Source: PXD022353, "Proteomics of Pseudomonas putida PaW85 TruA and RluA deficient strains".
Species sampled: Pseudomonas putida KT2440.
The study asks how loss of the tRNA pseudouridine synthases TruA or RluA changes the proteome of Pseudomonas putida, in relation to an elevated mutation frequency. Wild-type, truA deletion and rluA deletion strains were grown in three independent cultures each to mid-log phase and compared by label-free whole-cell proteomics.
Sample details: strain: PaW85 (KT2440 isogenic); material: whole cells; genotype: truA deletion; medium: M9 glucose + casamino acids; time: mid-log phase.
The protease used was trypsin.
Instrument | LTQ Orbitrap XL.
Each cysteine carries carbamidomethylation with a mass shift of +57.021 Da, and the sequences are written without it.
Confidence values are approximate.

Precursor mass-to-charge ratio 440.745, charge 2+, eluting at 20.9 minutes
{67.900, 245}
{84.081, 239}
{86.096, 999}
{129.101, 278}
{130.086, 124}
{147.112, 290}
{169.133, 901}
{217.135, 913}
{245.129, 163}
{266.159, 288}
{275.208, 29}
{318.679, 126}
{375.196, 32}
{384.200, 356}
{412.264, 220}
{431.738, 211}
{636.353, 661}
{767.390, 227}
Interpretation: LMSHHKK
Est. probability: 99%
Modifications: none
Calculated monoisotopic mass: 879.4749 Da
Matched intensity: 82%
Protein: GTPase Der (der, Q88PJ3)
Protein positions: 472-478
Protein's organism: Pseudomonas putida
Precursor neutral mass: 879.475 Da
Order not fixed by the main ion series: S3-H4
Peak assignments: K-NH3 immonium (84.081), L/I immonium (86.096), y1-H2O+ (129.101), y1-NH3+ (130.086), y1+ (147.112), a2+ (217.135), b2+ (245.129), int. HK (266.159), y2+ (275.208), y5++ (318.679), y6-H2O++ (375.196), y6++ (384.200), y3+ (412.264), precursor-H2O++ (431.738), y5+ (636.353), y6+ (767.390)